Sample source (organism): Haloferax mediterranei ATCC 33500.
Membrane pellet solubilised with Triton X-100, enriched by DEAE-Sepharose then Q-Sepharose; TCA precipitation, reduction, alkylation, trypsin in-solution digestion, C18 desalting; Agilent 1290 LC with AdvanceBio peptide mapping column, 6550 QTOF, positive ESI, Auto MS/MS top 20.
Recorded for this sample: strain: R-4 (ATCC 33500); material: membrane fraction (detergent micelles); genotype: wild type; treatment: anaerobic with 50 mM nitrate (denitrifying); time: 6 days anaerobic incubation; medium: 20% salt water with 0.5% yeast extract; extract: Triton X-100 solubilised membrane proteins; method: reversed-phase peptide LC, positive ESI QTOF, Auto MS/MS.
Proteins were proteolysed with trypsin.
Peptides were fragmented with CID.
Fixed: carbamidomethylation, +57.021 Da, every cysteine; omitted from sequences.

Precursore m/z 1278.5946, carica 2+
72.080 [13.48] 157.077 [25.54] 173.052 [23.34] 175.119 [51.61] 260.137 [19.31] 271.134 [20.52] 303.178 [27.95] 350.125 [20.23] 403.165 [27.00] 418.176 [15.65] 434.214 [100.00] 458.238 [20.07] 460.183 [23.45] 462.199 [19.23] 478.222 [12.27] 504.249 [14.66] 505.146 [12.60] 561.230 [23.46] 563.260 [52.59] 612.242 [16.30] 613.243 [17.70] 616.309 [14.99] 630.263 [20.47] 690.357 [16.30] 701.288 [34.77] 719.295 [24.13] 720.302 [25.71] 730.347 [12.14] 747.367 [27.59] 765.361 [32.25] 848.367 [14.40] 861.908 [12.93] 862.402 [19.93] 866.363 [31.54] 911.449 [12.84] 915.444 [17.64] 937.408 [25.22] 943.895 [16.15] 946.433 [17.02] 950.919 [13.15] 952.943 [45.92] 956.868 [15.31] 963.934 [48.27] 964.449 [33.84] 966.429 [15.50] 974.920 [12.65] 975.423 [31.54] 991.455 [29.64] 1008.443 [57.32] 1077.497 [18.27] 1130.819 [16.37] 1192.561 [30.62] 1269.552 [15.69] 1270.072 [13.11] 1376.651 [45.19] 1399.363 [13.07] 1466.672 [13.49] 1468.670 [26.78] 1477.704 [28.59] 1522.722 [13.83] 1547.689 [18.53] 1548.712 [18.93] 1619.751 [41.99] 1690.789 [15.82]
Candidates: {"[+43.0058]-EVMGTSAFAAATGQTVEDALEMQR": "strong, 90%"}
Modified residues: carbamylation on the N-terminus; Chemical formula: C105H170N30O40S2; Monoisotopic mass: 2555.1632 Da; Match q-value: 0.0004; Protein match: Poly(3-hydroxyalkanoate) polymerase subunit PhaE (phaE, I3R9Z3); Position in protein: 106-129; Residues whose order the peaks leave open: V2-M3, S6-A7, G13-T15, A19-L20
Assigned peaks: Imm-V (72.080), b1 (173.052), y1 (175.119), y2 (303.178), b3 (403.165), y3 (434.214), b4 (460.183), b5 (561.230), y4 (563.260), b6-H2O (630.263), b7-H2O (701.288), b7 (719.295), y6-NH3 (730.347), y6 (747.367), b8-H2O (848.367), y7 (862.402), b8 (866.363), b9 (937.408), y18-NH3^2+ (946.433), y8 (991.455), b10 (1008.443), y21^2+ (1077.497), y23^2+ (1192.561), parent-H2O^2+ (1269.552), parent-NH3^2+ (1270.072), y12 (1376.651), b15 (1466.672), y13 (1477.704), b16-H2O (1547.689), y14 (1548.712), y15 (1619.751), y16 (1690.789)